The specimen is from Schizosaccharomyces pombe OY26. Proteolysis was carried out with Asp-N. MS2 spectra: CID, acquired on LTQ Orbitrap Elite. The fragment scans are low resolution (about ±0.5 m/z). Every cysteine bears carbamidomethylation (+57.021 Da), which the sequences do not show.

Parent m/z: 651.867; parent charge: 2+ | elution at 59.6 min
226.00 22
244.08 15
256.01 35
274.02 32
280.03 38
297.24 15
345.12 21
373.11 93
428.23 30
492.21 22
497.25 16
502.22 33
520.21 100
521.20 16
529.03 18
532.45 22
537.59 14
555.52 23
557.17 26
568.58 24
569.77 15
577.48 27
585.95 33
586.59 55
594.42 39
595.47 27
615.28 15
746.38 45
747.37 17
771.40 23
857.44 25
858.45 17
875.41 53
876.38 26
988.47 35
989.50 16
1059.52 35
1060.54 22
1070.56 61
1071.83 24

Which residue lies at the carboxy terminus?
Residue: leucine or isoleucine (L/I).

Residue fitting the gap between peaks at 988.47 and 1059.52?
Measured gap 71.05 versus residue mass 71.04: a match to alanine (A).

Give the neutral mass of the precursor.
(m/z − 1.00728) × 2 = 1301.719 Da.

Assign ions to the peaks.
746.38 -> y7; 875.41 -> y8 +E; 988.47 -> y9 +I; 1059.52 -> y10 +A; 594.42 -> y11^2 +K; 244.08 -> b2 +DK; 428.23 -> b4 +AI; 557.17 -> b5 +E; 771.40 -> b7 +TL; 1070.56 -> b10 +NGK; 226.00 -> b2-18; 297.24 -> b3-18; 857.44 -> y8-18 or a8; 747.37 -> y7 isotope; 876.38 -> y8 isotope; 989.50 -> y9 isotope; 1060.54 -> y10 isotope

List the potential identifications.
DKAIETLNGKTL
Estimated confidence: near certain
Other candidates: none

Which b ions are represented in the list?
b2, b4, b5, b7 and b10.